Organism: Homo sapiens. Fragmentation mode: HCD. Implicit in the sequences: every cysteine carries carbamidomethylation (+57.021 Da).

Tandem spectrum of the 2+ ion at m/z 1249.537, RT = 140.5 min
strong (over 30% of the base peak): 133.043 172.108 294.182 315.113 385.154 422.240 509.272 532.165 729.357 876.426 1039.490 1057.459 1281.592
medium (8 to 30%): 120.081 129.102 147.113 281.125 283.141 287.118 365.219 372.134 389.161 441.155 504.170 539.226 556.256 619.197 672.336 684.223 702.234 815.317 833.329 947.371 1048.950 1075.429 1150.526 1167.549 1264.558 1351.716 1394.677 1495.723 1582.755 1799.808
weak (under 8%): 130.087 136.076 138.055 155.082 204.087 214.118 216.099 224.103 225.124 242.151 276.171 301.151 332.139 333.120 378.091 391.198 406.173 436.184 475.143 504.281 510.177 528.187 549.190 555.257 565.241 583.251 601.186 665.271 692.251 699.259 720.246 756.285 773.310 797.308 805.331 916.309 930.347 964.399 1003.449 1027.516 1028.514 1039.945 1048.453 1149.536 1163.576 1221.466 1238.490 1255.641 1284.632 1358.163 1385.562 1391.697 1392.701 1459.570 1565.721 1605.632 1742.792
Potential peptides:
1) (pyro)-QLCPGCGCSTLNQYFGYSGAFK (prob. 99%)
Elemental formula: C109H156N28O34S3
Explained intensity: 69%
Protein match: Serotransferrin (TF, P02787)
Location: 191-212
Species: Homo sapiens
Measured neutral mass: 2497.059 Da
Fragment annotation: imm(F) = 120.081; y1-H2O+ = 129.102; y1-NH3+ = 130.087; imm(C(cam)) = 133.043; imm(Y) = 136.076; y1+ = 147.113; int(PG) = 155.082; int(SGA) = 216.099; b2+ = 225.124; y2-H2O+ = 276.171; y2+ = 294.182; int(CPG) = 315.113; y3+ = 365.219; int(PGCG) = 372.134; int(CGC) = 378.091; b3+ = 385.154; int(NQY) = 406.173; y4+ = 422.240; int(CPGC) = 475.143; y5+ = 509.272; int(PGCGC) = 532.165; b5+ = 539.226; int(PGCGCS) = 619.197; y6+ = 672.336; b6+ = 699.259; y7+ = 729.357; b7+ = 756.285; y8+ = 876.426; b8+ = 916.309; y9+ = 1039.490; y19-H2O++ = 1048.453; y19-NH3++ = 1048.950; y19++ = 1057.459; y10-H2O+ = 1149.536; y10-NH3+ = 1150.526; y10+ = 1167.549; y11-NH3+ = 1264.558; y11+ = 1281.592; y12+ = 1394.677; b13+ = 1459.570; y13+ = 1495.723; y14-NH3+ = 1565.721; y14+ = 1582.755; y15+ = 1742.792; y16+ = 1799.808